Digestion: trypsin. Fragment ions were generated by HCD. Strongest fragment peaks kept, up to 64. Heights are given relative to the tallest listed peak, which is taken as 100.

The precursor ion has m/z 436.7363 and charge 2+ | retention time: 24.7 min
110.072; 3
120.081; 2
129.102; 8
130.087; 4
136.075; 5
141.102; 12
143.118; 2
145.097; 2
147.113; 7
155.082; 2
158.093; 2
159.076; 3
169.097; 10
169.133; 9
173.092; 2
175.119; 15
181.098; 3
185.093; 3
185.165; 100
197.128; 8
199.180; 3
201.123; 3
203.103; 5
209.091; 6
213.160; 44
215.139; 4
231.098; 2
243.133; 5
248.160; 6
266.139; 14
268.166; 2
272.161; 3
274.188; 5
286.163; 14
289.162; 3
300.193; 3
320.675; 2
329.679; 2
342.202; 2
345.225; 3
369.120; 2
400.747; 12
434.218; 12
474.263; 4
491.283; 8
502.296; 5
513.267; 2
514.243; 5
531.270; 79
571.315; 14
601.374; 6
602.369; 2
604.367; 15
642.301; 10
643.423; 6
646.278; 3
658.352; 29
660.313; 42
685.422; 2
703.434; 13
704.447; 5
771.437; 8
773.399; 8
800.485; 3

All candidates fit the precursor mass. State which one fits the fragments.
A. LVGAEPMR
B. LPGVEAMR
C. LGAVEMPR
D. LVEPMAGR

Choice D, LVEPMAGR. Totals of matched b and y ions: 3 for A, 2 for B, 1 for C and 7 for D.

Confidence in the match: 95%
Peak labels:
  175.119 y1
  434.218 y4
  531.270 y5
  266.139 y5(2+)
  660.313 y6
  213.160 b2
  342.202 b3
  158.093 y1-NH3
  514.243 y5-NH3
  642.301 y6-H2O
  185.165 a2